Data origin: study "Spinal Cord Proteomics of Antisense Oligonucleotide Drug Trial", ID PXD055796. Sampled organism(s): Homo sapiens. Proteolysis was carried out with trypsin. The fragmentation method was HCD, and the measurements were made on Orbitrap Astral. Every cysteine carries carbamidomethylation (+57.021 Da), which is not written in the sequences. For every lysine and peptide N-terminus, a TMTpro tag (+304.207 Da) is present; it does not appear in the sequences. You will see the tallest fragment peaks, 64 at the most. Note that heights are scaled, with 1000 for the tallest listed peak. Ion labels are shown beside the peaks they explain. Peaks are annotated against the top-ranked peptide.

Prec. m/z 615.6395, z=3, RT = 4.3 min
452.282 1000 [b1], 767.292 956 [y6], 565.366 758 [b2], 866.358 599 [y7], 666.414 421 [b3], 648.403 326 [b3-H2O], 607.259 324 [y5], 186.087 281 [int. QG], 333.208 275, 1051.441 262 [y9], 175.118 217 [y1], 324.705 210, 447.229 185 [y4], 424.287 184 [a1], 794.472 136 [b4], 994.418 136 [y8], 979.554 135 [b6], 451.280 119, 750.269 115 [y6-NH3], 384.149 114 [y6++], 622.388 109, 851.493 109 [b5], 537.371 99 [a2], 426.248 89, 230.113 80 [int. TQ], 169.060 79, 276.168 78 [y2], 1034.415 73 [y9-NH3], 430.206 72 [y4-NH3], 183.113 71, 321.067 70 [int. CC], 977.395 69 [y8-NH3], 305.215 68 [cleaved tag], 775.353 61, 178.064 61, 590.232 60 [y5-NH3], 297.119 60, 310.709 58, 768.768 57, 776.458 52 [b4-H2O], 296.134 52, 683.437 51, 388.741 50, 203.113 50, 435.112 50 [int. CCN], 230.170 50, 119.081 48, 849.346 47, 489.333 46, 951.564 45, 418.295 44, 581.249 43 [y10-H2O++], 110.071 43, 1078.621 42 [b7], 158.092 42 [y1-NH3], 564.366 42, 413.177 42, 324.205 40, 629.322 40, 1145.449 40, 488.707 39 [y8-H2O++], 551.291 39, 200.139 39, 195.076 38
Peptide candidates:
* FLTQGQVCCNGTR [confident, 99%]
Modified residues: only the fixed ones
Molecular formula: C70[13C]7H126N22[15N]2O24S2
Error: -1.5 ppm
From protein: 4-trimethylaminobutyraldehyde dehydrogenase (ALDH9A1, P49189)
Protein positions: 281-293
Protein's organism: Homo sapiens
Peptide ends: one end was not made by the enzyme
Residues whose order the peaks leave open: N10-G11